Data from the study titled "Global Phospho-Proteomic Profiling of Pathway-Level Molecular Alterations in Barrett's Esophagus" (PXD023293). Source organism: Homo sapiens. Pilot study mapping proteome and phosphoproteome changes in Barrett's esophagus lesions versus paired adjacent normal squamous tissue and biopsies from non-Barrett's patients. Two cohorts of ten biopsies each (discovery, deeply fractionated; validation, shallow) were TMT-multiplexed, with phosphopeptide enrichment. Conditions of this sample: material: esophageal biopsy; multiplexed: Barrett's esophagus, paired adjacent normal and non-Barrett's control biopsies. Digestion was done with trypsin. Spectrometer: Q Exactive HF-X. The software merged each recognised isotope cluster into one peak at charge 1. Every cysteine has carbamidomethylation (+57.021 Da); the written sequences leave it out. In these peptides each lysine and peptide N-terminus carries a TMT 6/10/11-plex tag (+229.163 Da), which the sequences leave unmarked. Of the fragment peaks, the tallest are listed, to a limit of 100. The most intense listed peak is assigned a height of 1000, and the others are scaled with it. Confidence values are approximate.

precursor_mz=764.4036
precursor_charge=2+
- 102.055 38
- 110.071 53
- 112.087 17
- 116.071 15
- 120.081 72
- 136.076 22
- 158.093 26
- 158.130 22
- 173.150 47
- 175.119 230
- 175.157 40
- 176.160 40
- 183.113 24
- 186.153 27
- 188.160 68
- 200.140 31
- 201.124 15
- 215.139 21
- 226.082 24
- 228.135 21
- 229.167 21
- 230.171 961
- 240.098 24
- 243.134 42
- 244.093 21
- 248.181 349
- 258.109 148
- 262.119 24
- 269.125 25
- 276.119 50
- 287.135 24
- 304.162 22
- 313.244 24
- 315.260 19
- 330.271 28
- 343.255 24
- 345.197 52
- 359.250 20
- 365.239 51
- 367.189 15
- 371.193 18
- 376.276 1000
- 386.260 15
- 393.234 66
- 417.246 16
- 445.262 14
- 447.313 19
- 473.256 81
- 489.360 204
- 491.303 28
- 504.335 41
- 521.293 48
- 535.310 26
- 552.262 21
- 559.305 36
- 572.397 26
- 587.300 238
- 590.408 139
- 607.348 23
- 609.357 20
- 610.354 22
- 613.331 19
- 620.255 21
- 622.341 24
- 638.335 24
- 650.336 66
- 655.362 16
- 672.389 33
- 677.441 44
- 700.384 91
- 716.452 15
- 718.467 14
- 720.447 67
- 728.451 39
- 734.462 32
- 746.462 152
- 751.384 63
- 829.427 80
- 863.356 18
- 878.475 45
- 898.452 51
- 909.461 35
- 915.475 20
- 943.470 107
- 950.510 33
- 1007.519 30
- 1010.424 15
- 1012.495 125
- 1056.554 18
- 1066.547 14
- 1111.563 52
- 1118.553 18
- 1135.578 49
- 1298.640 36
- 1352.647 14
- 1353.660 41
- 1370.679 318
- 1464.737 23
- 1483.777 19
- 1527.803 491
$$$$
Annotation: y1 at 175.12, y2 at 304.16, y3 at 417.25, y7 at 878.48, y8 at 1007.52, y9 at 1135.58, b1 at 393.23, b2 at 521.29, b3 at 650.34, b4 at 751.38, b5 at 898.45, b6 at 1012.50, b7 at 1111.56, y1-17 at 158.09, y2-17 at 287.14, y5-17 at 613.33, y9-17 at 1118.55, a1 at 365.24, a3 at 622.34, precursor at 1527.80, immonium E at 102.06, immonium R-17 at 112.09, immonium F at 120.08, immonium Y at 136.08, whole tag at 230.17
Suggested sequence: YQETFNVIER
Confidence: very strong
Modified residues: only the fixed ones; Elemental formula: C66[13C]4H107N16[15N]O21; Theoretical neutral mass: 1526.7932 Da; Mass error: -0.4 ppm; Intensity explained: 36%; Cleavages seen: 9 of 9; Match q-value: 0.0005; Protein match: Delta(3,5)-Delta(2,4)-dienoyl-CoA isomerase, mitochondrial (ECH1, Q13011); Location: 149-158; Taxon: Homo sapiens; Neutral mass: 1526.793 Da